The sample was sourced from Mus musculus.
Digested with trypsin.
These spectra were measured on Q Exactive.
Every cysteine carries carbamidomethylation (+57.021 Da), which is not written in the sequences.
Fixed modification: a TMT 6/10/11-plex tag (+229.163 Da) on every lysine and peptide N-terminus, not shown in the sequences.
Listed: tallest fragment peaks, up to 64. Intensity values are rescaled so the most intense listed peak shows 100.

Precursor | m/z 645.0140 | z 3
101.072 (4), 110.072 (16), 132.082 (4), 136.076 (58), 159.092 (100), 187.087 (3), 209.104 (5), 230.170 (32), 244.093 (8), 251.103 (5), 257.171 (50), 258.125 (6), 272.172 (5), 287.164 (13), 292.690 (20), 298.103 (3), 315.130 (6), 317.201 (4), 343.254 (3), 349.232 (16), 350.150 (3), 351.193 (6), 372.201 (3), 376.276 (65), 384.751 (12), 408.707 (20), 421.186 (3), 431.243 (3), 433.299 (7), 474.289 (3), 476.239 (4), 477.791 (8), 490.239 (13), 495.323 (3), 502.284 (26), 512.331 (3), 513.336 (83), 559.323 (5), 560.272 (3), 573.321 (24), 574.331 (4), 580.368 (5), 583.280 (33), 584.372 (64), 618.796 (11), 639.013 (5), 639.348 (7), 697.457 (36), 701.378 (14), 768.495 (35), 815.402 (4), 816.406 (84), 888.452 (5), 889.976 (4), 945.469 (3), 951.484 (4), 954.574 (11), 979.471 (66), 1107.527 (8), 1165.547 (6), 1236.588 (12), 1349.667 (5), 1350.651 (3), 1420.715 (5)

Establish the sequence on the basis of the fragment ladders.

Since the precursor at m/z 645.0140 has charge 3+, its neutral mass is 1932.020 Da.

y series, C-terminal residue first, counted from water plus a proton (19.018):
y1 376.276: +357.258 = K(+229.16)
y2 513.336: +137.060 = H
y3 584.372: +71.036 = A
y4 697.457: +113.085 = L/I
y5 768.495: +71.038 = A
y6 954.574: +186.079 = W
Last y ion to MH+: 978.45 = a gap of unknown composition

b ladder as read from the N-terminus, with a proton (1.007) as the base:
b1 317.201: +316.194 = S with the terminal +229.16
b ion 431.243: +114.042 = possibly N, or G + G
b ion 502.284: +71.041 = A
b ion 573.321: +71.037 = A
b ion 701.378: +128.057 = Q
b ion 816.406: +115.028 = D
b ion 979.471: +163.065 = Y
b ion 1165.547: +186.076 = W
b ion 1236.588: +71.041 = A
b ion 1349.667: +113.079 = L/I
b ion 1420.715: +71.048 = A
What is left from the last b ion to MH+ less water: 494.30 = maybe H + K(+229.16); order not shown

Partial sequence: S[114.042]AAQDYWALAHK. L is written for L/I.

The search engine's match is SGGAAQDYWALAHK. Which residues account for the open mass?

Gap 114.042 -> GG (114.043)
Peptide mass: 1932.026 Da (calculated).

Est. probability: 99%
Ions assigned: 101.072: Q immonium; 110.072: H immonium; 136.076: Y immonium; 159.092: W immonium; 209.104: internal AH; 230.170: tag ion; 244.093: internal QD; 257.171: y2++; 258.125: internal WA; 292.690: y3++; 315.130: internal AQD; 317.201: b1+; 349.232: y4++; 350.150: internal YW; 376.276: y1+; 384.751: y5++; 421.186: internal YWA; 431.243: b3+; 474.289: a4+; 477.791: y6++; 495.323: y2-H2O+; 502.284: b4+; 513.336: y2+; 559.323: y7++; 573.321: b5+; 584.372: y3+; 639.013: precursor-H2O+++; 639.348: precursor-NH3+++; 697.457: y4+; 701.378: b6+; 768.495: y5+; 816.406: b7+; 954.574: y6+; 979.471: b8+; 1165.547: b9+; 1236.588: b10+; 1349.667: b11+; 1420.715: b12+